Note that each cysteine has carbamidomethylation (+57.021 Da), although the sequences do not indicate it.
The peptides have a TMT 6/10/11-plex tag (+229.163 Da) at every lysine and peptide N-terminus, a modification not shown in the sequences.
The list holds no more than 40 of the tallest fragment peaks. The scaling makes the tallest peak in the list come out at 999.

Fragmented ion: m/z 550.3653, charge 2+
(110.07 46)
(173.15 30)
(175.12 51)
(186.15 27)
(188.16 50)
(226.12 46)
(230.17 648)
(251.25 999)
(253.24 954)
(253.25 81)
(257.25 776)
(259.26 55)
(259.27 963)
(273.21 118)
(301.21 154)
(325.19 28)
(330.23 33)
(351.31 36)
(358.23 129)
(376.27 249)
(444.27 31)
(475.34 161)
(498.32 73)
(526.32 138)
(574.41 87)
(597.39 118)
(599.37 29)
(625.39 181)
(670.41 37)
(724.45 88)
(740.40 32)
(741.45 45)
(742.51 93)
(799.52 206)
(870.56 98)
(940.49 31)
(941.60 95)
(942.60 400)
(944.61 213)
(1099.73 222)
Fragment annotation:
376.27,y(1) +K
475.34,y(2) +V
574.41,y(3) +V
799.52,y(6) +GPA
301.21,b(1) +A
358.23,b(2) +G
526.32,b(4) +PA
625.39,b(5) +V
724.45,b(6) +V
273.21,a(1)
330.23,a(2)
498.32,a(4)
597.39,a(5)
226.12,int. GPA
325.19,int. GPAV
230.17,tag ion
ID: AGPAVVK - near certain, 99%
Chemical formula: C45[13C]8H92N10[15N]2O12 | Calculated mass: 1098.7167 Da | Precursor mass error: -0.6 ppm | Bond coverage: 5 of 6 | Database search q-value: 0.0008 | Protein match: Extended synaptotagmin-2 (MGAL_10B067209, A0A8B6FLN2) | Position in protein: 506-512 | Species: Mytilus galloprovincialis | Residues the ladder does not order: P3-A4

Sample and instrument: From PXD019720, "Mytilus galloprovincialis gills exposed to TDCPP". Sample source (organism): Mytilus galloprovincialis. Gill proteins extracted in urea/thiourea/CHAPS, pooled (4 gills), acetone-precipitated, reduced, alkylated, trypsin-digested, TMT6plex-labelled, high-pH reversed-phase fractionated (8 fractions); nanoLC-MS/MS on an LTQ Orbitrap Elite. Sample details: run type: fraction series; material: gills; mixed conditions: control, solvent control (acetone) and TDCPP 10 µg/L at 7 and 28 days; extract: high pH reversed-phase peptide fraction; fraction: fraction 6. The enzyme used for digestion was trypsin. For these measurements the instrument was LTQ Orbitrap Elite.